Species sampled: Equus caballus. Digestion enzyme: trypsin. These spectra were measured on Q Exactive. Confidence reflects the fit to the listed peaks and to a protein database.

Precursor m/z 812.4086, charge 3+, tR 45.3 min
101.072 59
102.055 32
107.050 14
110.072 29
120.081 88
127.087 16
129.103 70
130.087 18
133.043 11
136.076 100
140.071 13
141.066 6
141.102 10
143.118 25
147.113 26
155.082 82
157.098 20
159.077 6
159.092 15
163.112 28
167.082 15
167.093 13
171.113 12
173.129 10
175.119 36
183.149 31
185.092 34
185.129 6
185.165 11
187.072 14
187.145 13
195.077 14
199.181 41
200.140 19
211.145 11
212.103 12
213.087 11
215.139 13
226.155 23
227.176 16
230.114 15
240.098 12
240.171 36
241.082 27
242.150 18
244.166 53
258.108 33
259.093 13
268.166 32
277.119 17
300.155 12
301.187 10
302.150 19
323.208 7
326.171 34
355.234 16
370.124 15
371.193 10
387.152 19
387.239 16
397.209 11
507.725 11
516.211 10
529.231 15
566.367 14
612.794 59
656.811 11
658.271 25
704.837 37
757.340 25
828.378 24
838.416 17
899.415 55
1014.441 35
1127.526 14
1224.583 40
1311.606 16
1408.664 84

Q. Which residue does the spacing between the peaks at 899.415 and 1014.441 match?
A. Spacing 115.026 -> aspartate (D), residue mass 115.027.

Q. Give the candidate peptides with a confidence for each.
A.
#1 LLQEEFPGIPSPLDAAVEC[Carbamidomethyl]H[Carbamidomethyl]R, 90%

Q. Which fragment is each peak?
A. 101.072 = immonium Q, 102.055 = immonium E, 110.072 = immonium H, 120.081 = immonium F, 133.043 = immonium C(cam), 175.119 = y1, 199.181 = a2, 227.176 = b2, 242.150 = internal-AAV, 258.108 = internal-DAA, 268.166 = internal-PGI, 300.155 = internal-LDA, 302.150 = internal-FPG, 326.171 = internal-PLD, 355.234 = b3, 371.193 = internal-LQE, 387.152 = internal-QEE, 397.209 = internal-PLDA, 507.725 = y8++, 529.231 = y3, 612.794 = y10++, 658.271 = y4, 704.837 = y12++, 757.340 = y5, 828.378 = y6, 838.416 = y15++, 899.415 = y7, 1014.441 = y8, 1127.526 = y9, 1224.583 = y10, 1311.606 = y11, 1408.664 = y12

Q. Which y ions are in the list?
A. y1, y3, y4, y5, y6, y7, y8, y9, y10, y11, y12 and y15.

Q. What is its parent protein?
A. Hemopexin (HPX, F6X1I8), residues 133 to 153.

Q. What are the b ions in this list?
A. b2 and b3.